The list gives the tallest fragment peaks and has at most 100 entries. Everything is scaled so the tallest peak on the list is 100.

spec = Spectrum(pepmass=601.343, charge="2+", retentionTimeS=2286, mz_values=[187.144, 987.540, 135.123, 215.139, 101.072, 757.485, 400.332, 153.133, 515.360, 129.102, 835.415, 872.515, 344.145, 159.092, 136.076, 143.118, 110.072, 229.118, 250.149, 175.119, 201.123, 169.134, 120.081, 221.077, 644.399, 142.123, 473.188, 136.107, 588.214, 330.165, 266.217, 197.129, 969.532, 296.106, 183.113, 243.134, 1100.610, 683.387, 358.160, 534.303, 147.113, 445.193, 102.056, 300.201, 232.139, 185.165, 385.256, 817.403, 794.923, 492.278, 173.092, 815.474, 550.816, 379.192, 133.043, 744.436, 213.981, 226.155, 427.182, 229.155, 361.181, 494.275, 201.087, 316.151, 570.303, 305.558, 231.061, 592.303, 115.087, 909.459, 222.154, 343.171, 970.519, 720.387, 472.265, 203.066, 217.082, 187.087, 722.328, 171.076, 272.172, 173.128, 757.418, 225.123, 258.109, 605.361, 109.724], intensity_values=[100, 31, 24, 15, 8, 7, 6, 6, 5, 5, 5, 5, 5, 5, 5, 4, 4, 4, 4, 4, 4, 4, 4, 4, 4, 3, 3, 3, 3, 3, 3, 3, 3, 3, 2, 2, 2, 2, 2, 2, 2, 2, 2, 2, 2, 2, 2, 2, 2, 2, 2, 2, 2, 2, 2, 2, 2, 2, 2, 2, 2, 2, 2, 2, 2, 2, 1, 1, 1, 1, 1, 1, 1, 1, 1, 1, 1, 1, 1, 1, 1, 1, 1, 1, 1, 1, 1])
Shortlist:
* TIDDLEDK(+6)LK(+6) [0.99]
Calculated mass: 1200.6640 Da
Matched intensity: 68%
Bond coverage: 9 of 9
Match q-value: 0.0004
Assignments:
153.133 → y1
266.217 → y2
400.332 → y3
515.360 → y4
644.399 → y5
757.485 → y6
872.515 → y7
987.540 → y8
494.275 → y8(2+)
550.816 → y9(2+)
215.139 → b2
330.165 → b3
445.193 → b4
135.123 → y1-18
136.107 → y1-17
969.532 → y8-18
970.519 → y8-17
197.129 → b2-18
427.182 → b4-18
187.144 → a2
201.123 → internal ID-28
203.066 → internal DD-28
222.154 → internal DK(+6)-28
225.123 → internal LE-18
229.118 → internal ID
231.061 → internal DD
243.134 → internal LE
250.149 → internal DK(+6)
344.145 → internal IDD
358.160 → internal DLE
361.181 → internal EDK(+6)-18
379.192 → internal EDK(+6)
473.188 → internal DDLE
492.278 → internal LEDK(+6)
102.056 → immonium E

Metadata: The sample is from Mus musculus. The sample: treatment: pulsed SILAC heavy lysine diet. Protease used: trypsin. Which fragmentation method? HCD.